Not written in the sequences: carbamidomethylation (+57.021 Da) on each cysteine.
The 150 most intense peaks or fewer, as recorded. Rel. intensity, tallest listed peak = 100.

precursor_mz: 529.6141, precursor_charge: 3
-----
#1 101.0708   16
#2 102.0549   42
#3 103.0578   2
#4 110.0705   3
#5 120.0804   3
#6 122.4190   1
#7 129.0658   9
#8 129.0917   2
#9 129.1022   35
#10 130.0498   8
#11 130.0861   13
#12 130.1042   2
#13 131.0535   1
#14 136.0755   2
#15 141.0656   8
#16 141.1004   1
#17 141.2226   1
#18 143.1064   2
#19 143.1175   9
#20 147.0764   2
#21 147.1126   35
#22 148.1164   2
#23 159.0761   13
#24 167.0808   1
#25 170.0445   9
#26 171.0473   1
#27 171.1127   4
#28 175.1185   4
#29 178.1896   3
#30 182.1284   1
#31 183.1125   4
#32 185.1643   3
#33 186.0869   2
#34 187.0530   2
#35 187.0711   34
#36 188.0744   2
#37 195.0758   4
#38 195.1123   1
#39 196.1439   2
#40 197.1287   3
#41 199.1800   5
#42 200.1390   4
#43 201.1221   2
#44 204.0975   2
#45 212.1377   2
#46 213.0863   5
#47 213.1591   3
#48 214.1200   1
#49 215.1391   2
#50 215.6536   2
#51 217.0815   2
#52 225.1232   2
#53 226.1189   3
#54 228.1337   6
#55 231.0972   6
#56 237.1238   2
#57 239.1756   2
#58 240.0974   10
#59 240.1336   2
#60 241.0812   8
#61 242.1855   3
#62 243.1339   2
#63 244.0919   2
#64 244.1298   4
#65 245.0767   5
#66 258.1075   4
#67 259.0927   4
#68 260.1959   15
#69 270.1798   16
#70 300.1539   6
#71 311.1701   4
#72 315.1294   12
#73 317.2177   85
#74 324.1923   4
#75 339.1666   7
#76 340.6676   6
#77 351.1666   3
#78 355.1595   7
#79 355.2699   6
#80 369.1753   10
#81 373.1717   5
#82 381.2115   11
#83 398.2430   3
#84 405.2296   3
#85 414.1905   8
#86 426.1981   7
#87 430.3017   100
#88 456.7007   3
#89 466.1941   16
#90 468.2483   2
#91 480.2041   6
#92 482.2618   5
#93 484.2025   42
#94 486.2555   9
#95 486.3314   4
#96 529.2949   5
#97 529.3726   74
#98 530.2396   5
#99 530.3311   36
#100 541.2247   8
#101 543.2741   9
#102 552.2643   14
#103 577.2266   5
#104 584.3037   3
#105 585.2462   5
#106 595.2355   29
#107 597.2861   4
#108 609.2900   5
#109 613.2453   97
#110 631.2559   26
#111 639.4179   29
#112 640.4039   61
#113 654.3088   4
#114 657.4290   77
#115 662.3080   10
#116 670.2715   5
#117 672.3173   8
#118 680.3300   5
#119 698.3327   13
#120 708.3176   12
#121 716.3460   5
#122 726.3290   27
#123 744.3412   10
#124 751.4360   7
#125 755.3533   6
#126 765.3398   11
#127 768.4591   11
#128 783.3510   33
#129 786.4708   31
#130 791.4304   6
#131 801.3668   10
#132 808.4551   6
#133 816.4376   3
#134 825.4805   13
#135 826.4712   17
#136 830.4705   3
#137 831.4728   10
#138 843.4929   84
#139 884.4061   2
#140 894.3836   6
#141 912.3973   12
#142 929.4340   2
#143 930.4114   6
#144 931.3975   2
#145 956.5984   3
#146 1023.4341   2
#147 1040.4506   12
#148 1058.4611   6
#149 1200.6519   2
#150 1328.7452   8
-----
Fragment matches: 147.1126 [y1 +K], 260.1959 [y2 +L], 317.2177 [y3 +G], 430.3017 [y4 +L], 215.6536 [y4++], 657.4290 [y6 +QV], 786.4708 [y7 +E], 843.4929 [y8 +G], 1200.6519 [y11 +DEL], 1328.7452 [y12 +K], 259.0927 [b2 +EE], 631.2559 [b5 +KDE], 744.3412 [b6 +L], 801.3668 [b7 +G], 930.4114 [b8 +E], 1058.4611 [b9 +Q], 129.1022 [y1-H2O], 130.0861 [y1-NH3], 242.1855 [y2-H2O], 640.4039 [y6-NH3], 768.4591 [y7-H2O], 825.4805 [y8-H2O], 826.4712 [y8-NH3], 241.0812 [b2-H2O], 369.1753 [b3-H2O], 484.2025 [b4-H2O], 613.2453 [b5-H2O], 726.3290 [b6-H2O], 783.3510 [b7-H2O], 912.3973 [b8-H2O], 456.7007 [b8-H2O++], 1040.4506 [b9-H2O], 102.0549 [a1], 231.0972 [a2], 716.3460 [a6], 143.1175 [internal LG-CO], 159.0761 [internal GE-CO], 171.1127 [internal LG], 185.1643 [internal VL-CO], 187.0711 [internal GE], 200.1390 [internal QV-CO], 213.1591 [internal VL], 215.1391 [internal EL-CO], 217.0815 [internal DE-CO], 225.1232 [internal EL-H2O], 228.1337 [internal QV], 240.0974 [internal EQ-H2O], 243.1339 [internal EL], 244.1298 [internal KD], 245.0767 [internal DE], 258.1075 [internal EQ], 270.1798 [internal VLG], 300.1539 [internal ELG], 315.1294 [internal GEQ], 355.1595 [internal EKD-H2O], 373.1717 [internal EKD], 486.2555 [internal KDEL], 101.0708 [immonium Q], 103.0578 [a1 isotope], 130.1042 [y1-H2O isotope], 148.1164 [y1 isotope], 188.0744 [internal GE isotope]
ID: EEKDELGEQVLGLK [very strong, 99%]
Modifications: none
Chemical formula: C68H115N17O26
Precursor neutral mass: 1585.820 Da
Residues the ladder does not order: D4-E5

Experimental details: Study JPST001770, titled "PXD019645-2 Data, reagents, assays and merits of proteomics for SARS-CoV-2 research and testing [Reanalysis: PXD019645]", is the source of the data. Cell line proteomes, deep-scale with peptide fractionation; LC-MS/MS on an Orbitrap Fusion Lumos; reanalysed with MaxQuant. Protein digestion was performed with trypsin. Instrument for these spectra: Orbitrap Fusion Lumos.